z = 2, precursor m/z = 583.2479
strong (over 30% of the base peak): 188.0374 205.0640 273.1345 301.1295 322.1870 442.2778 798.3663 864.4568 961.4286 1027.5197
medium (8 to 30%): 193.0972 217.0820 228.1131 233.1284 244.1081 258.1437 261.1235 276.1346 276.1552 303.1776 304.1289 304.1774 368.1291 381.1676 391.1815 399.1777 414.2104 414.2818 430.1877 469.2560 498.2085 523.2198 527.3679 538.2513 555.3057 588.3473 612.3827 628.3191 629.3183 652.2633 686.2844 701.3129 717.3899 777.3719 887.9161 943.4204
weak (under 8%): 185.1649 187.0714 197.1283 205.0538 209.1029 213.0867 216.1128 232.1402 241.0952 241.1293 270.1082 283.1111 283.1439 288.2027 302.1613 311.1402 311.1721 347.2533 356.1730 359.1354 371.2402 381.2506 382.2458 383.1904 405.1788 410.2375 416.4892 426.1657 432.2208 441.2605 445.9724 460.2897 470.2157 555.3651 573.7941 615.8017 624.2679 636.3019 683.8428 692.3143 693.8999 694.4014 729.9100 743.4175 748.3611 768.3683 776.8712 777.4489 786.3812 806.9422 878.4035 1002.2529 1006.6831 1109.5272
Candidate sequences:
- GM[+15.9949]YPYFDEK (0.99)
Mods: oxidation on M2; Molecular formula: C54H72N10O17S; Mass error: +1.3 ppm; Explained intensity: 26%; Bond coverage: 6 of 8; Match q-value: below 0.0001; From protein: L-cysteine S-thiosulfotransferase subunit SoxA (soxA, Q8KDM7); Residues: 115-123; Organism: Chlorobaculum tepidum; Measured neutral mass: 1164.481 Da; Stretches of unproven order: G1-M2, E8-K9
Marked peaks: 276.16 is y2 | 391.18 is y3 | 538.25 is y4 | 701.31 is y5 | 798.37 is y6 | 961.43 is y7 | 205.06 is b2 | 368.13 is b3 | 258.14 is y2-H2O | 943.42 is y7-H2O | 304.13 is b3-CH4SO | 426.17 is int. YFD | 523.22 is int. PYFD | 652.26 is int. PYFDE

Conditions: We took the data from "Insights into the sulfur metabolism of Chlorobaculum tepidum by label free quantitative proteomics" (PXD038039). Sample: Chlorobaculum tepidum TLS. The digesting enzyme was trypsin. Ion dissociation was performed by HCD.